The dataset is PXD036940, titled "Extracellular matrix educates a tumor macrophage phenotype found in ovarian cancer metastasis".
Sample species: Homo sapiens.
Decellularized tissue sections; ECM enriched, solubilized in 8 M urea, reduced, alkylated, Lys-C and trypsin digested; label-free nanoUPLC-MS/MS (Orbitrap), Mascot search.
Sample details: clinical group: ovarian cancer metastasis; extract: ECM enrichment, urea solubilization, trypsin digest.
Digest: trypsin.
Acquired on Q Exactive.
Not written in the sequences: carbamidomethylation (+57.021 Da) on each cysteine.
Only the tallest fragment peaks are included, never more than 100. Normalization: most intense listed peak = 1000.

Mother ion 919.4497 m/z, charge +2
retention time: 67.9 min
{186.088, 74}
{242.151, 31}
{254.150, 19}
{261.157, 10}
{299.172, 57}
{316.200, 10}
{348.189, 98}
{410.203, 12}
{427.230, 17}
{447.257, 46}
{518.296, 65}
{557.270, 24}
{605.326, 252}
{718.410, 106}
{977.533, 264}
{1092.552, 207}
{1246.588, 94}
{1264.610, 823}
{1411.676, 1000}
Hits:
  ANIQFGDN[Deamidated]GTTISAVSNK (almost certain, 99%)
Molecular formula: C77H124N22O30
Protein match: Lysosome membrane protein 2 (SCARB2, Q14108)
Protein positions: 98-115
Organism: Homo sapiens
Precursor neutral mass: 1836.885 Da
Fragment assignments: 186.088: b2 | 242.151: internal IQ | 261.157: y2 | 299.172: b3 | 348.189: y3 | 410.203: b4-NH3 | 427.230: b4 | 447.257: y4 | 518.296: y5 | 557.270: b5-NH3 | 605.326: y6 | 718.410: y7 | 977.533: y10 | 1092.552: y11 | 1246.588: y13-H2O | 1264.610: y13 | 1411.676: y14